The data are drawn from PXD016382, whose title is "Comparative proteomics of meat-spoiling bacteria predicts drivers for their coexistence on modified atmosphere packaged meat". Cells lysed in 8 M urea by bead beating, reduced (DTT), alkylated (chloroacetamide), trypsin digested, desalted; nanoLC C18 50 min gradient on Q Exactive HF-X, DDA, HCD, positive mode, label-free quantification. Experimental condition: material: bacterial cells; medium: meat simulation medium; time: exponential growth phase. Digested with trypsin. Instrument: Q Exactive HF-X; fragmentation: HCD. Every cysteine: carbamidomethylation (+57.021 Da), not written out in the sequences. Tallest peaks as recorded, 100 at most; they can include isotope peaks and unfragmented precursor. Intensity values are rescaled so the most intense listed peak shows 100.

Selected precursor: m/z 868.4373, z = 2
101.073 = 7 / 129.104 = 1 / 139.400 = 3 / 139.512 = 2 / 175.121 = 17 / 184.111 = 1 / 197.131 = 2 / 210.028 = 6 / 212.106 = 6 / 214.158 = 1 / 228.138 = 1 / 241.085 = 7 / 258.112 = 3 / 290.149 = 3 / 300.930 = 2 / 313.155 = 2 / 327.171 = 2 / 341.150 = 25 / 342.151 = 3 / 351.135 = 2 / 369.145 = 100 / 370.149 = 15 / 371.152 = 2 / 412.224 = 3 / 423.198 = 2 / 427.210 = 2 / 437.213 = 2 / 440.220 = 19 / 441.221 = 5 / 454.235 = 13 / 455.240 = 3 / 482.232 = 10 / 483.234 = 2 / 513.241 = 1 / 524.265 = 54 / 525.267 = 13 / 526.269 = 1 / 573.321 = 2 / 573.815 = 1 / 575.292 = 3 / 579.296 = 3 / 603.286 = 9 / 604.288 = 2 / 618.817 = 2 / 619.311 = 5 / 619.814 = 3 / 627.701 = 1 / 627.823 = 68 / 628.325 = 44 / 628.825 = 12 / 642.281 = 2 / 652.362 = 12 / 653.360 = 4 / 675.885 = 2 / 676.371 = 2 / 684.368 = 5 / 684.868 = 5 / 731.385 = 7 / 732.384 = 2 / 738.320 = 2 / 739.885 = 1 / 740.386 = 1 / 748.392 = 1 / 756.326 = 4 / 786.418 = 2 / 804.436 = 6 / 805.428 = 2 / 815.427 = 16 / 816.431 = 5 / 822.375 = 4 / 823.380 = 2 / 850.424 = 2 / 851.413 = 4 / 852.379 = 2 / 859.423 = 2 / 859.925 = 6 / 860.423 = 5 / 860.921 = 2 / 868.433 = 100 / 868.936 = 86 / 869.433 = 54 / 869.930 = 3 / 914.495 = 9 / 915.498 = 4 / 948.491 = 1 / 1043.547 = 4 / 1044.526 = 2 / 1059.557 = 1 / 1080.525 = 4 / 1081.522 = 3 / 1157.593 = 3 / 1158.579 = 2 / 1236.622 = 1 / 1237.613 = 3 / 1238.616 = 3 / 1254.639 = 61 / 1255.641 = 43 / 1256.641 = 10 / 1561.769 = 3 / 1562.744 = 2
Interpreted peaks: [(175.121, "y1 +R"), (290.149, "y2 +D"), (427.210, "y3 +H"), (524.265, "y4 +P"), (652.362, "y5 +K"), (815.427, "y6 +Y"), (914.495, "y7 +V"), (1043.547, "y8 +E"), (1157.593, "y9 +N"), (579.296, "y9²⁺"), (1254.639, "y10 +P"), (627.823, "y10²⁺"), (684.368, "y11²⁺ +I"), (748.392, "y12²⁺ +Q"), (241.085, "b2 +[Gln->pyro-Glu]-QE"), (369.145, "b3 +Q"), (482.232, "b4 +I"), (822.375, "b7 +PNE"), (1236.622, "y10-H2O"), (1237.613, "y10-NH3"), (618.817, "y10-H2O²⁺"), (619.311, "y10-NH3²⁺"), (739.885, "y12-NH3²⁺"), (351.135, "b3-H2O"), (341.150, "a3"), (454.235, "a4"), (859.423, "parent-H2O²⁺"), (859.925, "parent-NH3²⁺"), (868.433, "parent²⁺"), (184.111, "internal-PN-CO"), (212.106, "internal-PN"), (258.112, "internal-EQ"), (440.220, "internal-PNEV"), (603.286, "internal-PNEVY"), (731.385, "internal-PNEVYK"), (101.073, "imm(Q)"), (342.151, "a3+i"), (370.149, "b3+i"), (371.152, "b3+2i"), (441.221, "internal-PNEV+i"), (455.240, "a4+i"), (483.234, "b4+i"), (525.267, "y4+i"), (526.269, "y4+2i"), (604.288, "internal-PNEVY+i"), (619.814, "y10-NH3²⁺+i"), (628.325, "y10²⁺+i"), (628.825, "y10²⁺+2i"), (653.360, "y5+i"), (684.868, "y11²⁺+i"), (732.384, "internal-PNEVYK+i"), (740.386, "y12-NH3²⁺+i"), (816.431, "y6+i"), (823.380, "b7+i"), (860.423, "parent-NH3²⁺+i"), (860.921, "parent-NH3²⁺+2i"), (868.936, "parent²⁺+i"), (869.433, "parent²⁺+2i"), (869.930, "parent²⁺+3i"), (915.498, "y7+i"), (1238.616, "y10-NH3+i"), (1255.641, "y10+i"), (1256.641, "y10+2i")]
Candidate: [Gln->pyro-Glu]-QEQIPNEVYKPHDR
Match confidence: firm
Other contenders: none found
Modified residues: cyclisation to pyroglutamate on the N-terminus
Explained intensity: 92%
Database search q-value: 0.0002
Protein: Transcription termination/antitermination protein NusA (nusA, A0AAW8R895)
Location: 164-177
Protein's organism: Carnobacterium divergens
Observed mass: 1734.860 Da
Order not shown by the fragments: Q1-E2